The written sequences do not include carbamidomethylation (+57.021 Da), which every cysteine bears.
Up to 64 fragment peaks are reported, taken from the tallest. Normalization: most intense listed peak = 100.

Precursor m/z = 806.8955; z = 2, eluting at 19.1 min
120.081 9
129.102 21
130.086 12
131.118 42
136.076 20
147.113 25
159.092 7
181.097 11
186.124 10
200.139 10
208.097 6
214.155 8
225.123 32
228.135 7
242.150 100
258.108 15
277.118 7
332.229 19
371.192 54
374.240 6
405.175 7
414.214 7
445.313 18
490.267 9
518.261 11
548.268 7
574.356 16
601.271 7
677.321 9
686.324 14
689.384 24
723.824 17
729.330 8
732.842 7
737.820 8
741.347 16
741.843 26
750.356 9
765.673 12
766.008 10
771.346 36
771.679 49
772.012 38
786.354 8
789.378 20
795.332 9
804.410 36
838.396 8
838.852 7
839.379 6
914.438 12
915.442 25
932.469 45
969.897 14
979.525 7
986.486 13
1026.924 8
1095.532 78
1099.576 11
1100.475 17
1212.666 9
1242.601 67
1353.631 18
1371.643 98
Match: LQEFYQDDELGKK 99%
Modifications: none
Chemical formula: C72H109N17O25
Calculated mass: 1611.7781 Da
Precursor error: -1.0 ppm
Share of listed intensity explained: 66%
Source protein: DNA replication licensing factor MCM7 (MCM7, P33993)
Organism: Homo sapiens
Residues the ladder does not order: G11-K12
Identified fragments:
120.081 9 F immonium
129.102 21 y1-H2O
130.086 12 y1-NH3
131.118 42 ?
136.076 20 Y immonium
147.113 25 y1
159.092 7 ?
181.097 11 ?
186.124 10 GK internal
200.139 10 ?
208.097 6 ?
214.155 8 a2
225.123 32 b2-NH3
228.135 7 ?
242.150 100 b2
258.108 15 QE internal
277.118 7 EF internal
332.229 19 y3
371.192 54 b3
374.240 6 ?
405.175 7 QEF internal
414.214 7 ?
445.313 18 y4
490.267 9 a4
518.261 11 b4
548.268 7 y9 2+
574.356 16 y5
601.271 7 ?
677.321 9 y11-H2O 2+
686.324 14 y11 2+
689.384 24 y6
723.824 17 ?
729.330 8 ?
732.842 7 ?
737.820 8 ?
741.347 16 y12-H2O 2+
741.843 26 y12-NH3 2+
750.356 9 y12 2+
765.673 12 ?
766.008 10 ?
771.346 36 ?
771.679 49 ?
772.012 38 ?
786.354 8 ?
789.378 20 ?
795.332 9 ?
804.410 36 y7
838.396 8 ?
838.852 7 ?
839.379 6 ?
914.438 12 ?
915.442 25 y8-NH3
932.469 45 y8
969.897 14 ?
979.525 7 ?
986.486 13 ?
1026.924 8 ?
1095.532 78 y9
1099.576 11 ?
1100.475 17 ?
1212.666 9 ?
1242.601 67 y10
1353.631 18 y11-H2O
1371.643 98 y11

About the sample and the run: The biological source of the sample is Homo sapiens. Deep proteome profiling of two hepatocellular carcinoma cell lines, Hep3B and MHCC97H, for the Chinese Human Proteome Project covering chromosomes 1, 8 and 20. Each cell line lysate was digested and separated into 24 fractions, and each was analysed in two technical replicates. Conditions of this sample: run type: fraction series; strain: Hep3B; material: cells; health: hepatocellular carcinoma; method: Q Exactive, data-dependent LC-MS/MS; fraction: fraction 21. Precursor fragmentation: HCD.